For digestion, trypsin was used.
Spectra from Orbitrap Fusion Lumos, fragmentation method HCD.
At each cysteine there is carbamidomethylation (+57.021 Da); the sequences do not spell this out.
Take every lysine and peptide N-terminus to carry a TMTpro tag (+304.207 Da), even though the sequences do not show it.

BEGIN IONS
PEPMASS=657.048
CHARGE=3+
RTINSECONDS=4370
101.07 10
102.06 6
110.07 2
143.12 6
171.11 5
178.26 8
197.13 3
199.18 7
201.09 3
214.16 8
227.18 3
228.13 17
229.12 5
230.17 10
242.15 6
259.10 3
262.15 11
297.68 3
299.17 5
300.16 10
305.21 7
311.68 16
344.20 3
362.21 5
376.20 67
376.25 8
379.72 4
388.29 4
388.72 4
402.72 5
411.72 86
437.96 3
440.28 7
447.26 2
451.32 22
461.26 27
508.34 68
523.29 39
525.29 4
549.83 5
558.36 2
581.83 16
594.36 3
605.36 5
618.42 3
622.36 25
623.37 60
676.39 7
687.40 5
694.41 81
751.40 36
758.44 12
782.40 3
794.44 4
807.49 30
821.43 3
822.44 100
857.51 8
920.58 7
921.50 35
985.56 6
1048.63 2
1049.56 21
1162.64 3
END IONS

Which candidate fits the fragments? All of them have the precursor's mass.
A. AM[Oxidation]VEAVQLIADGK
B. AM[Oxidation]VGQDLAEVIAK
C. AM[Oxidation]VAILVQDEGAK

The peptide is AM[Oxidation]VEAVQLIADGK (A). How many b and y ions match? 15 for A, 4 for B and 4 for C.

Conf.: 0.99
Matched peaks:
451.32 → y1
508.34 → y2
623.37 → y3
694.41 → y4
807.49 → y5
920.58 → y6
1048.63 → y7
376.25 → b1
523.29 → b2
622.36 → b3
751.40 → b4
822.44 → b5
921.50 → b6
1049.56 → b7
1162.64 → b8
605.36 → y3-H2O
676.39 → y4-H2O
558.36 → b3-CH4SO
687.40 → b4-CH4SO
758.44 → b5-CH4SO
857.51 → b6-CH4SO
985.56 → b7-CH4SO
594.36 → a3
794.44 → a5
143.12 → internal-AV-CO
171.11 → internal-AV
199.18 → internal-LI-CO
201.09 → internal-EA
214.16 → internal-QL-CO
227.18 → internal-LI
228.13 → internal-VQ
229.12 → internal-VE
242.15 → internal-QL
299.17 → internal-AVQ
300.16 → internal-VEA
101.07 → Imm-Q
102.06 → Imm-E
305.21 → cleaved tag